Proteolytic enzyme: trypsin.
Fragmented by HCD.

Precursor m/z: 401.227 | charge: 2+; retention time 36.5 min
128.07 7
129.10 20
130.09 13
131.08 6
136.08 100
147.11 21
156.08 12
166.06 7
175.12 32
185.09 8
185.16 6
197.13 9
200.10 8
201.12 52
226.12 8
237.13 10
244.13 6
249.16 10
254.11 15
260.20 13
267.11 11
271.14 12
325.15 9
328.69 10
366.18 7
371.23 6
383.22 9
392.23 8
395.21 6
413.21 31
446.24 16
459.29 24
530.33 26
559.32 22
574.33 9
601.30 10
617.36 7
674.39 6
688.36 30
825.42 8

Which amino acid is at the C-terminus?
Lysine, K.

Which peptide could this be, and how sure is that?
[Formyl]-VGSAAQIK
ID confidence: 90%

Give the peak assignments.
128.07 (b1); 129.10 (y1-18); 130.09 (y1-17); 147.11 (y1); 185.09 (b2); 244.13 (a3); 254.11 (b3-18); 260.20 (y2); 271.14 (int. AAQ); 325.15 (b4-18); 328.69 (y7-18^2+); 371.23 (y3-17); 459.29 (y4); 530.33 (y5); 617.36 (y6); 674.39 (y7)

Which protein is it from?
ATP synthase subunit alpha, chloroplastic (atpA, A0A0R6MAM5, Undaria pinnatifida), residues 375 to 382; the same sequence is also encoded elsewhere (other genes: 2).

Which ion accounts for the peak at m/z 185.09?
m/z: 185.09 | Ion: b2 | Description: the first 2 residues (VG), charge 1+

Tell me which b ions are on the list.
b1 and b2.

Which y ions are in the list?
y1, y2, y4, y5, y6 and y7.